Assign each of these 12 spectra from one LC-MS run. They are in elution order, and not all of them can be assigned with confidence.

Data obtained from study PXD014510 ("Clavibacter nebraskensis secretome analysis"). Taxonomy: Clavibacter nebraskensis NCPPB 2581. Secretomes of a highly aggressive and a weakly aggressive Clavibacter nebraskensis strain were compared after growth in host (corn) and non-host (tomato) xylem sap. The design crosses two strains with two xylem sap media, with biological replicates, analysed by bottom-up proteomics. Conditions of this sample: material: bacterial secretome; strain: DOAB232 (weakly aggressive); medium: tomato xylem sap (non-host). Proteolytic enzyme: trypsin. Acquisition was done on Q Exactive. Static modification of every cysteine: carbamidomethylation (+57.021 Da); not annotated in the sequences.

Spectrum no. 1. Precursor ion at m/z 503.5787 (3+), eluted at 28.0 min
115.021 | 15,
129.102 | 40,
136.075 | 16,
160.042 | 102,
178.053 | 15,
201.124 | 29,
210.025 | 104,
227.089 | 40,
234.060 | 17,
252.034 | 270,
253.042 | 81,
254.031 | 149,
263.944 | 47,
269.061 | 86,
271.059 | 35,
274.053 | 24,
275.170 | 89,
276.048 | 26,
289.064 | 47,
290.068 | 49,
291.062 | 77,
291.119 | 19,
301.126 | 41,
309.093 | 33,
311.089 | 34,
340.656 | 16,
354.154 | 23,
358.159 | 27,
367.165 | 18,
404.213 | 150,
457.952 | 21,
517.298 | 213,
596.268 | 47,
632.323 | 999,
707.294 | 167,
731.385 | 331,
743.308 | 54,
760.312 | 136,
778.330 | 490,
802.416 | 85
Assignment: N[+0.9840]GYKDQAVDIEGAK
Certainty: strong, 85%
Alternative assignments: something else (very weak, 15%)
Modifications: deamidation on N1 | Molecular formula: C64H101N17O25 | Precursor mass error: -0.8 ppm | Matched intensity: 66% | Backbone bonds with an ion: 6 of 13 | Source protein: Peptide ABC transporter, substrate-binding protein (CMN_02153, A0AAI9EJS1) | Protein positions: 421-434 | Residues the ladder does not order: N1-Q6, G12-K14
Interpreted peaks:
* 275.170 = y3
* 404.213 = y4
* 517.298 = y5
* 632.323 = y6
* 731.385 = y7
* 802.416 = y8
* 707.294 = b6
* 354.154 = b6++
* 778.330 = b7
* 129.102 = y1-H2O
* 201.124 = y2-NH3
* 760.312 = b7-H2O
* 358.159 = internal DIE
* 136.075 = Y immonium

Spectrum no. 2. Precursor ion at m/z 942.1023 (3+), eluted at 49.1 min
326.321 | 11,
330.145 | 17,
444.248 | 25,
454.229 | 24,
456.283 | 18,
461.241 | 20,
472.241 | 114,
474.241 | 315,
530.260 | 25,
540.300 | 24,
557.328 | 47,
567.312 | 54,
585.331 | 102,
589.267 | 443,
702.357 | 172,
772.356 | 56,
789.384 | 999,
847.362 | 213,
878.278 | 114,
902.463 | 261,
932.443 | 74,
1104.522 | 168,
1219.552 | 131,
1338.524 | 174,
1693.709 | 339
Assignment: LAETGIPSYLSPTDCDSDISIN[+0.9840]GGGQR
Certainty: strong, 90%
Modifications: deamidation on N22 | Molecular formula: C117H186N32O47S | Precursor mass error: -0.6 ppm | Matched intensity: 74% | Backbone bonds with an ion: 9 of 26 | Source protein: Fe3+-siderophore ABC transporter,substrate binding protein (CMN_00335, A0AAI8ZG53) | Protein positions: 146-172 | Residues the ladder does not order: L1-G5, P7-C15, S17-D18, G23-R27
Interpreted peaks:
* 474.241 = y5
* 589.267 = y6
* 702.357 = y7
* 789.384 = y8
* 902.463 = y9
* 1104.522 = y11
* 1219.552 = y12
* 472.241 = b5
* 585.331 = b6
* 772.356 = y8-NH3
* 454.229 = b5-H2O
* 567.312 = b6-H2O
* 444.248 = a5
* 557.328 = a6
* 461.241 = internal IPSY

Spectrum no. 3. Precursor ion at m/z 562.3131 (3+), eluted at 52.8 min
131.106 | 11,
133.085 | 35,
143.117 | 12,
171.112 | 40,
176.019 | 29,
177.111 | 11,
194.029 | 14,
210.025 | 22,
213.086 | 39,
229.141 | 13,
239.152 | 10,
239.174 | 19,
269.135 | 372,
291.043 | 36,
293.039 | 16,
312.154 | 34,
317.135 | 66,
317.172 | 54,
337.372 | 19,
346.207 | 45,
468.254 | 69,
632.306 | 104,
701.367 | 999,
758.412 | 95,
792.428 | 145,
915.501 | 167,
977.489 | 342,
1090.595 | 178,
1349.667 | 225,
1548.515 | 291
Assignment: VALPDVLGQPLVDAQK + a sodium ion in place of a proton (+21.982 Da) (site open)
Certainty: weak, 40%
Alternative assignments: something else (weak, 60%)
Interpreted peaks:
* 346.207 = y3
* 792.428 = y7
* 977.489 = y9
* 1090.595 = y10
* 701.367 = y13++
* 171.112 = b2
* 143.117 = a2
* 213.086 = internal PD
* 312.154 = internal PDV

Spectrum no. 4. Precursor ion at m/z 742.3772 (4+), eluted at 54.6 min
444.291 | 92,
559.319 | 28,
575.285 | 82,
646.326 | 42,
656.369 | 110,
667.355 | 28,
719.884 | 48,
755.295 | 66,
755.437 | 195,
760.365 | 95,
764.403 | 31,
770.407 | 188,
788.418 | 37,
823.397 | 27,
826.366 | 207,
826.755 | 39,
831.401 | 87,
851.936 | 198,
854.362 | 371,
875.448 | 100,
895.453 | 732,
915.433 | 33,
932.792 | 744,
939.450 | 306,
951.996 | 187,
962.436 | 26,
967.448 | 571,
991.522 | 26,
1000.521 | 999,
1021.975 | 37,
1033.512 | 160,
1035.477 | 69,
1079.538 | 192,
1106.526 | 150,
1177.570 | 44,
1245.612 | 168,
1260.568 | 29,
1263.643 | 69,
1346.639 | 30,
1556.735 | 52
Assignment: AVGDFDAGVIPISYTTVRDPDVPDVAVR + a sodium ion in place of a proton (+21.982 Da) (site open)
Certainty: strong, 90%
Source protein: Secreted protein containg a cellulose-binding domain and an expansin domain (CMN_00144, A0AAI8ZFS2) | Protein positions: 244-271
Interpreted peaks:
* 444.291 = y4
* 559.319 = y5
* 656.369 = y6
* 755.437 = y7
* 719.884 = y13++
* 770.407 = y14++
* 851.936 = y15++
* 895.453 = y16++
* 951.996 = y17++
* 1000.521 = y18++
* 667.355 = y18+++
* 875.448 = y24+++
* 932.792 = y26+++
* 755.295 = b8
* 854.362 = b9
* 967.448 = b10
* 1106.526 = b21++
* 991.522 = y18-H2O++
* 826.366 = a9
* 939.450 = a10

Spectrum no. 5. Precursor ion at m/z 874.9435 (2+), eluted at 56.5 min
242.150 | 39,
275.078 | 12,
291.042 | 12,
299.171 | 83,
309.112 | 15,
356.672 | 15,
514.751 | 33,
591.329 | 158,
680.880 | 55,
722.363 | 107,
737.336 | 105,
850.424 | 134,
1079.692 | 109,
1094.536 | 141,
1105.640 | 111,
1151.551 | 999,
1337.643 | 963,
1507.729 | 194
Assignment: IQGLWGGSDIMPYVGR
Certainty: strong, 90%
Modifications: none | Molecular formula: C79H121N21O22S | Precursor mass error: +0.5 ppm | Matched intensity: 82% | Backbone bonds with an ion: 7 of 15 | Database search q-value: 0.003 | Source protein: Conserved secreted protein, NPL/P60 family (CMN_00800, A0AAI8ZH03) | Protein positions: 425-440 | Residues the ladder does not order: I1-Q2, G7-I10, P12-R16
Interpreted peaks:
* 591.329 = y5
* 722.363 = y6
* 1094.536 = y10
* 1151.551 = y11
* 1337.643 = y12
* 1507.729 = y14
* 242.150 = b2
* 299.171 = b3

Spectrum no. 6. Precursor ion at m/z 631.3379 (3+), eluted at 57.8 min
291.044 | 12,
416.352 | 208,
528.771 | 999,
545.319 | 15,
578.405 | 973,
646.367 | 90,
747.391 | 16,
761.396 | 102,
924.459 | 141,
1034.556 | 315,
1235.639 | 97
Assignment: ALPSVSTPTLYDTWLAR selected as M+1
Certainty: strong, 90%
Modifications: none | Molecular formula: C87H135N21O26 | Matched intensity: 15% | Backbone bonds with an ion: 5 of 16 | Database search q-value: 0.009 | Source protein: Peptide ABC transporter, substrate-binding protein (CMN_01455, A0AAI8ZI38) | Protein positions: 532-548 | Residues the ladder does not order: A1-T7, P8-L10, W14-R17
Interpreted peaks:
* 545.319 = y4
* 646.367 = y5
* 761.396 = y6
* 924.459 = y7
* 1235.639 = y10

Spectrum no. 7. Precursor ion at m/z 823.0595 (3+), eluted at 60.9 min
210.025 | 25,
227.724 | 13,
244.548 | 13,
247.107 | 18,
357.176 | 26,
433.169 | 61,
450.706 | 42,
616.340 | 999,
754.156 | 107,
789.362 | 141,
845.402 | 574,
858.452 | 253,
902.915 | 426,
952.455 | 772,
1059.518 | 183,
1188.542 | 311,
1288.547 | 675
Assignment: ADYTLVDLPYDYSALEPSISGR with a sodium ion in place of a proton (+21.982 Da); the site is not settled
Certainty: weak, 40%
Alternative assignments: something else (weak, 60%)
Interpreted peaks:
* 616.340 = y6
* 858.452 = y8
* 845.402 = y15++
* 902.915 = y16++
* 952.455 = y17++
* 1059.518 = y19++
* 1288.547 = b11
* 433.169 = b4-H2O

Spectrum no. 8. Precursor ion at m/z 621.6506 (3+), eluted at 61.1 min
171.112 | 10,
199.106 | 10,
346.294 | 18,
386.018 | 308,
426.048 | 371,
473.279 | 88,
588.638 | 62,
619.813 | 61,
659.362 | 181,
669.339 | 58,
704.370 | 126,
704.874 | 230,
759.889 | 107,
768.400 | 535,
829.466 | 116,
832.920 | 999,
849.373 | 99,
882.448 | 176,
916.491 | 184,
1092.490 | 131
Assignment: TPEQAVEGLSGLWQGIR and a sodium ion in place of a proton (+21.982 Da), position not fixed by the fragments
Certainty: weak, 40%
Alternative assignments: something else (weak, 60%)
Interpreted peaks:
* 473.279 = y4
* 659.362 = y5
* 829.466 = y7
* 916.491 = y8
* 704.370 = y13++
* 768.400 = y14++
* 832.920 = y15++
* 199.106 = b2
* 759.889 = y14-NH3++
* 171.112 = a2

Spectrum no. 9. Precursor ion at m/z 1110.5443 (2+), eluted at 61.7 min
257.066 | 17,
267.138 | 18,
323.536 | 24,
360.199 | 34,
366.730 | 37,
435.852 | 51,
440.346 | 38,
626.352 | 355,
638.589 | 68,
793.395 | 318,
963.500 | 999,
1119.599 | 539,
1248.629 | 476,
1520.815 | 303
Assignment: MSPADAQSAIEGVGLSFAQGGAR
Certainty: weak, 60%
Alternative assignments: something else (weak, 40%)
Interpreted peaks:
* 360.199 = y4
* 793.395 = y8
* 963.500 = y10
* 1119.599 = y12
* 1248.629 = y13

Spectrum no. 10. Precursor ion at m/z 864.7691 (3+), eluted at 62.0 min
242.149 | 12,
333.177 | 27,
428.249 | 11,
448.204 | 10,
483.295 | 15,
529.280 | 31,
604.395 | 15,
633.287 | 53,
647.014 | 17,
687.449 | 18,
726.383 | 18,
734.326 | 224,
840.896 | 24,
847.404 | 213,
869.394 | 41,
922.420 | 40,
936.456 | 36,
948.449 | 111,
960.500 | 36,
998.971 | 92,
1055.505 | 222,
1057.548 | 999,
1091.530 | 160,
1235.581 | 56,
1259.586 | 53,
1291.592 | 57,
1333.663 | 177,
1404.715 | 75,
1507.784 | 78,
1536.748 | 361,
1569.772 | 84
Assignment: GIIQALTSAGVANDAMPIITGQDGEK plus a sodium ion in place of a proton (+21.982 Da), site not determined
Certainty: strong, 90%
Source protein: Sugar ABC transporter, substrate-binding protein (CMN_00839, A0AAI8ZGW6) | Protein positions: 265-290
Interpreted peaks:
* 333.177 = y3
* 448.204 = y4
* 633.287 = y6
* 734.326 = y7
* 847.404 = y8
* 960.500 = y9
* 1057.548 = y10
* 529.280 = y10++
* 840.896 = y16++
* 869.394 = y17++
* 948.449 = y19++
* 998.971 = y20++
* 1055.505 = y21++
* 483.295 = b5
* 1333.663 = b14
* 1404.715 = b15
* 242.149 = internal IQ

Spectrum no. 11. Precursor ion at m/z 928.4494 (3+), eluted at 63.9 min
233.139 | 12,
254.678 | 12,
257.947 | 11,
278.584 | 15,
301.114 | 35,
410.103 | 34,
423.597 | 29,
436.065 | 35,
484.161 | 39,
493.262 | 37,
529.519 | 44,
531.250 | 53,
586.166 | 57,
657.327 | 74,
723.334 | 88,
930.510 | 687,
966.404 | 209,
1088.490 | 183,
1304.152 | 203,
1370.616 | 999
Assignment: N[+0.9840]GQVSAVTTDNVILSGFIDQNEGEFK
Certainty: weak, 60%
Alternative assignments: something else (weak, 40%)
Interpreted peaks:
* 723.334 = y6
* 966.404 = y8
* 1370.616 = y12
* 301.114 = b3
* 657.327 = b7
* 1088.490 = b11
* 531.250 = y9-H2O++

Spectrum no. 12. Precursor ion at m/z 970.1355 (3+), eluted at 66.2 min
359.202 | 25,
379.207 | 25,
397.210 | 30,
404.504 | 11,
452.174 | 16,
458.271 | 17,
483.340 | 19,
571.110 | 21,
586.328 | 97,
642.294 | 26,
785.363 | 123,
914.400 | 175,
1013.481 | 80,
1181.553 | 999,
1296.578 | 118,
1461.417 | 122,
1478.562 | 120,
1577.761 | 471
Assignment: GEQVSAALAADEWPALDPAVESFGDFGR selected as M+3
Certainty: strong, 90%
Modifications: none | Molecular formula: C129H189N33O44 | Matched intensity: 80% | Backbone bonds with an ion: 7 of 27 | Source protein: Acyltransferase (wcnB, A0AAI9EJM3) | Protein positions: 465-492 | Residues the ladder does not order: G1-D11, E12-W13, P14-L16, P18-V20, S22-D25, F26-R28
Interpreted peaks:
* 379.207 = y3
* 785.363 = y7
* 914.400 = y8
* 1181.553 = y11
* 1296.578 = y12
* 1577.761 = y15
* 1013.481 = b11